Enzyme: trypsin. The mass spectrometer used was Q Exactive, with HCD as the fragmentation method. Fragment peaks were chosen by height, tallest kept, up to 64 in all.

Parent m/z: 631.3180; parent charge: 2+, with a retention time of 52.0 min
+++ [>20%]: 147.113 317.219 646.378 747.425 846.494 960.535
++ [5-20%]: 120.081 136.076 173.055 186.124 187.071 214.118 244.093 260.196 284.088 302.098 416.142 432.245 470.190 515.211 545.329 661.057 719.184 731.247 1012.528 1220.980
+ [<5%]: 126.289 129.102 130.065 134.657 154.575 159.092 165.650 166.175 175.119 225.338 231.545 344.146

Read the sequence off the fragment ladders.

Precursor neutral mass is 1260.621 Da (m/z 631.3180, charge state 2+).

y series, read from the C-terminus, beginning at water plus a proton (19.018):
y1 147.113: +128.095 = K
y2 260.196: +113.083 = L/I
y3 317.219: +57.023 = G
y4 432.245: +115.026 = D
y5 545.329: +113.084 = L/I
y6 646.378: +101.049 = T
y7 747.425: +101.047 = T
y8 846.494: +99.069 = V
y9 960.535: +114.041 = N
Intact peptide (MH+) less the final y ion: 301.09 = possibly D + W (order not shown)

We read the b series from the N-terminus, starting from a proton (1.007):
b2 173.055: +172.048 = possibly D + G (order not shown)
b3 302.098: +129.043 = E
b4 416.142: +114.044 = N
b5 515.211: +99.069 = V

Putting the steps together: [172.048 Da]ENVTTLDGLK. This is not a full sequence. Read L as L or I.

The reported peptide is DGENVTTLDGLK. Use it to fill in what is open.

- DG: calculated 172.048, observed 172.048
Total: 1260.620 Da calculated, 1260.621 Da from the precursor.

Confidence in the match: 0.99
Fragment ions: y(1)-H2O+ 129.10, y(1)+ 147.11, b(2)+ 173.06, internal NV-CO 186.12, internal GE 187.07, internal NV 214.12, internal EN 244.09, y(2)+ 260.20, b(3)-H2O+ 284.09, b(3)+ 302.10, y(3)+ 317.22, b(4)+ 416.14, y(4)+ 432.25, b(5)+ 515.21, y(5)+ 545.33, y(6)+ 646.38, y(7)+ 747.43, y(8)+ 846.49, y(9)+ 960.54